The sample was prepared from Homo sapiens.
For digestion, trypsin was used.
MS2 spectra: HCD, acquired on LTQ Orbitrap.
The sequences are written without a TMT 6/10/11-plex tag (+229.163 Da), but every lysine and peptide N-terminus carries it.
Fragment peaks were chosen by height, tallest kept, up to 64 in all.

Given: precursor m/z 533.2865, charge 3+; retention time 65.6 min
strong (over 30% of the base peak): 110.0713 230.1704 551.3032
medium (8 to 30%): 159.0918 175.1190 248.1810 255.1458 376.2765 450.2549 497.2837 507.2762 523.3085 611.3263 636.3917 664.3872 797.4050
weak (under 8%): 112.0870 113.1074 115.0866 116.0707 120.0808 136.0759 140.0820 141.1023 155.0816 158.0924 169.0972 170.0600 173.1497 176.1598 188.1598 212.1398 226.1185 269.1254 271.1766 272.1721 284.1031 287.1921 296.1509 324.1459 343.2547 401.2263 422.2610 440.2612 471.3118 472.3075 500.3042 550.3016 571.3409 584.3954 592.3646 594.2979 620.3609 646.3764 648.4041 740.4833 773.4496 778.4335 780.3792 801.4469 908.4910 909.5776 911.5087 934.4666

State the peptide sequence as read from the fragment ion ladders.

For the precursor at m/z 533.2865 in charge state 3+, the neutral mass is 1596.838 Da.

y series, read from the C-terminus, beginning at water plus a proton (19.018):
y1 175.1190: +156.1012 = R
y2 272.1721: +97.0531 = P
y4 440.2612: +168.0891 = a gap that could be A + P
y5 497.2837: +57.0225 = G
y6 611.3263: +114.0426 = N
y7 797.4050: +186.0787 = W
y8 934.4666: +137.0616 = H
Subtracting the last y ion from MH+: 663.38 = an unresolved gap

The b ladder begins at 1.007 (a proton) and is read from the N-terminus:
b1 287.1921: +286.1848 = G with the terminal +229.16
b2 450.2549: +163.0628 = Y
b3 551.3032: +101.0483 = T
b4 664.3872: +113.0840 = L/I
b5 801.4469: +137.0597 = H

Putting the steps together: GYTLHWNG(168.0891 Da)PR. This is not a full sequence. L stands for leucine or isoleucine, which have the same mass.

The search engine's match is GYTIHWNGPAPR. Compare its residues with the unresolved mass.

168.0891 Da is PA, whose residues add up to 168.090.
Its calculated mass is 1596.836 Da, and the precursor gives 1596.838.

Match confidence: very high
Fragment annotation:
ion	m/z
imm H	110.0713
imm R-NH3	112.0870
imm Y	136.0759
int PA-CO	141.1023
int GP	155.0816
y1-NH3	158.0924
imm W	159.0918
int PA	169.0972
y1	175.1190
int GPA	226.1185
tag ion	230.1704
y2-NH3	255.1458
int NGP	269.1254
y2	272.1721
b1	287.1921
int HW-CO	296.1509
int HW	324.1459
b5++	401.2263
a2	422.2610
y4	440.2612
b2	450.2549
y5	497.2837
a3	523.3085
b3	551.3032
y6-NH3	594.2979
y6	611.3263
a4	636.3917
b4-H2O	646.3764
b4	664.3872
a5	773.4496
y7-NH3	780.3792
y7	797.4050
b5	801.4469
y8	934.4666